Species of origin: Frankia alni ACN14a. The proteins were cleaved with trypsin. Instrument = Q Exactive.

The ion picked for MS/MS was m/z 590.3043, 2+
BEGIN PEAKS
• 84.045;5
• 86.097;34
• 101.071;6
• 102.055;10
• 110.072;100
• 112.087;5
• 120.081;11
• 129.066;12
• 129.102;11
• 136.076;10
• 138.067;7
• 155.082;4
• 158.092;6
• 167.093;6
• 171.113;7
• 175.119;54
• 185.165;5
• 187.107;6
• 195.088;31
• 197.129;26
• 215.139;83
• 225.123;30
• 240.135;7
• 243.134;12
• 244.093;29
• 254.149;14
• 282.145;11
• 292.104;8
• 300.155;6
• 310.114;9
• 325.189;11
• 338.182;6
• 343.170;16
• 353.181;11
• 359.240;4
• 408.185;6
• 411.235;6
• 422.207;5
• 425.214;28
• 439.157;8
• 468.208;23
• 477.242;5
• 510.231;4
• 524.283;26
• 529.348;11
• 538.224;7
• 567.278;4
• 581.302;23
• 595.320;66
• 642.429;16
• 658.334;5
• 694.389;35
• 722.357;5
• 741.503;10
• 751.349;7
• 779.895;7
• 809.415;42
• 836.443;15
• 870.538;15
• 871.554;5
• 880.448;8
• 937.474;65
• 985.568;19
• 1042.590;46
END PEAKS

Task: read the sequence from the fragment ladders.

The neutral mass of the precursor (m/z 590.3043, 2+) is 1178.594 Da.

y series, read from the C-terminus, beginning at water plus a proton (19.018):
y1 175.119: +156.101 = R
y2 338.182: +163.063 = Y
y3 425.214: +87.032 = S
y4 524.283: +99.069 = V
y5 595.320: +71.037 = A
y6 694.389: +99.069 = V
y7 809.415: +115.026 = D
y8 880.448: +71.033 = A
y9 937.474: +57.026 = G
MH+ exceeds the last y ion by 242.13, corresponding to maybe E + L/I, or K + N; order not shown

The b ions, taken from the N-terminus, build up from a proton (1.007):
b2 243.134: +242.127 = maybe E + L/I, or K + N; order not shown
b3 300.155: +57.021 = G

These steps get as far as {242.127}GADVAVSYR, leaving the gaps open.

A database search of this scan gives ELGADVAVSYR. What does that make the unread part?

EL weighs 242.127, for the gap of 242.127.
The whole peptide comes to 1178.593 Da, against 1178.594 measured.

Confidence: 99%
Annotated peaks: 175.119 y1, 338.182 y2, 425.214 y3, 524.283 y4, 595.320 y5, 694.389 y6, 809.415 y7, 880.448 y8, 937.474 y9, 243.134 b2, 300.155 b3, 158.092 y1-NH3, 408.185 y3-NH3, 225.123 b2-H2O, 282.145 b3-H2O, 353.181 b4-H2O, 468.208 b5-H2O, 567.278 b6-H2O, 102.055 a1, 215.139 a2, 581.302 p-H2O^2, 101.071 int GA-CO, 129.066 int GA, 171.113 int LG, 187.107 int VS, 244.093 int GAD, 84.045 immonium E-H2O, 86.097 immonium L/I, 112.087 immonium R-NH3, 136.076 immonium Y
Looks chimeric with: HGDEVIAVLAR, 2+, precursor 590.33. Ions: 195.088 b2, 310.114 b3, 359.240 y3, 439.157 b4, 529.348 y5, 538.224 b5, 642.429 y6, 741.503 y7, 870.538 y8, 985.568 y9, 1042.590 y10